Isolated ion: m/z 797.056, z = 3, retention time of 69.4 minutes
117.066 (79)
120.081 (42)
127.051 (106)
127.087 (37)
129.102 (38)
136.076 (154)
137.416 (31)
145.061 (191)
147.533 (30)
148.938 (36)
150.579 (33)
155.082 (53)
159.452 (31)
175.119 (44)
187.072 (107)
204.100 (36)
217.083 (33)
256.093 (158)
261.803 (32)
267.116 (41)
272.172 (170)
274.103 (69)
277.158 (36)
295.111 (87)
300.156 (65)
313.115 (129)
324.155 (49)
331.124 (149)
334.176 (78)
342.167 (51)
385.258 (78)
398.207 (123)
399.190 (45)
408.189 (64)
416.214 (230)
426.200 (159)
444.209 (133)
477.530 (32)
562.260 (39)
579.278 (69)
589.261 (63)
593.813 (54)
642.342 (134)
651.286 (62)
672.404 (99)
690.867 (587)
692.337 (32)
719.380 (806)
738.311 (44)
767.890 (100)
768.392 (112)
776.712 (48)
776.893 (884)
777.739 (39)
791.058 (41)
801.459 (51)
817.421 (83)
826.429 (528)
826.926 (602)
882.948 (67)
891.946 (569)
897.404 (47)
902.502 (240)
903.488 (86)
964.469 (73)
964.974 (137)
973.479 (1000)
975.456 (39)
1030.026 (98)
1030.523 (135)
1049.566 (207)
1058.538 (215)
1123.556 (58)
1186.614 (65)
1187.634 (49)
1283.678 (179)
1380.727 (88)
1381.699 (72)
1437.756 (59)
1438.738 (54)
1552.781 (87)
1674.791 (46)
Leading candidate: GSEGLYMVN[+0.9840]GPPHFTESTVLPR, 0.99
Matched intensity: 87%; Source protein: Eukaryotic translation initiation factor 2A (Eif2a, Q8BJW6); Position in protein: 12-33
Assignments: 175.119 -> y1, 272.172 -> y2, 385.258 -> y3, 672.404 -> y6, 902.502 -> y8, 1049.566 -> y9, 1186.614 -> y10, 593.813 -> y10++, 1283.678 -> y11, 642.342 -> y11++, 1380.727 -> y12, 690.867 -> y12++, 1437.756 -> y13, 719.380 -> y13++, 1552.781 -> y14, 776.893 -> y14++, 826.429 -> y15++, 891.946 -> y16++, 973.479 -> y17++, 1030.026 -> y18++, 1058.538 -> y19++, 145.061 -> b2, 274.103 -> b3, 331.124 -> b4, 444.209 -> b5, 738.311 -> b7, 767.890 -> y14-H2O++, 817.421 -> y15-H2O++, 882.948 -> y16-H2O++, 964.469 -> y17-H2O++, 964.974 -> y17-NH3++, 127.051 -> b2-H2O, 256.093 -> b3-H2O, 313.115 -> b4-H2O, 426.200 -> b5-H2O, 589.261 -> b6-H2O, 117.066 -> a2, 416.214 -> a5, 791.058 -> precursor-H2O+++, 127.087 -> int(GP-CO), 155.082 -> int(GP), 187.072 -> int(EG), 217.083 -> int(SE), 267.116 -> int(YM-CO), 295.111 -> int(YM), 300.156 -> int(EGL), 334.176 -> int(GLY), 120.081 -> imm(F), 136.076 -> imm(Y), 768.392 -> y14-H2O++ iso1, 826.926 -> y15++ iso1, 1030.523 -> y18++ iso1

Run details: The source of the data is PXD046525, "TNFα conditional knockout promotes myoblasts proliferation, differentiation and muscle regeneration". Sample organism: Mus musculus. Protease for the digest: trypsin. How were the spectra acquired? On Orbitrap Exploris 480, using HCD.